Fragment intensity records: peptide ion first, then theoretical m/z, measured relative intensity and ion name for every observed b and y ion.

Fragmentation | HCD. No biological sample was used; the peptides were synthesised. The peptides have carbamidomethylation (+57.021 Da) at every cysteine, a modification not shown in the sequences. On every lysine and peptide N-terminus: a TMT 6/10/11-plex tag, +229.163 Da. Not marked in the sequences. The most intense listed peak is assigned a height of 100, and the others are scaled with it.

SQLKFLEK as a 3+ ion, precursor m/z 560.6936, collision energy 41
(317.202 58%) (b1)
(376.276 100%) (y1)
(445.261 92%) (b2)
(458.305 58%) (b4++)
(505.318 76%) (y2)
(531.839 51%) (b5++)
(558.345 53%) (b3)
(561.868 23%) (y5++)
(588.381 32%) (b6++)
(618.402 86%) (y3)
(652.903 33%) (b7++)
(682.439 17%) (y7++)
(765.471 77%) (y4)
(915.603 6%) (b4)
(1062.671 5%) (b5)
(1122.729 6%) (y5)
(1175.755 3%) (b6)
(1235.813 2%) (y6)
(1304.798 2%) (b7)

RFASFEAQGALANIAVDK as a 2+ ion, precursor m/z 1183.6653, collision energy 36
(376.276 100%) (y1)
(386.271 8%) (b1)
(491.303 28%) (y2)
(533.340 2%) (b2)
(590.371 20%) (y3)
(612.322 5%) (b9++)
(647.841 10%) (b10++)
(661.408 22%) (y4)
(691.409 3%) (b4)
(704.383 11%) (b11++)
(739.901 6%) (b12++)
(774.492 8%) (y5)
(796.923 16%) (b13++)
(838.477 3%) (b5)
(853.465 6%) (b14++)
(888.535 8%) (y6)
(888.983 4%) (b15++)
(959.572 7%) (y7)
(967.520 15%) (b6)
(996.031 3%) (b17++)
(1038.557 2%) (b7)
(1072.656 4%) (y8)
(1166.616 5%) (b8)
(1200.715 3%) (y10)
(1294.674 3%) (b10)
(1399.811 2%) (y12)
(1592.838 2%) (b13)

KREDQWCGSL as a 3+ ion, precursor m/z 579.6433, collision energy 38
(132.102 40%) (y1)
(219.134 29%) (y2)
(276.155 2%) (y3)
(372.268 2%) (b2++)
(436.186 4%) (y4)
(436.790 4%) (b3++)
(494.303 100%) (b4++)
(558.332 38%) (b5++)
(651.372 24%) (b6++)
(731.387 15%) (b7++)
(759.898 39%) (b8++)
(803.414 17%) (b9++)
(987.599 2%) (b4)
(1115.657 1%) (b5)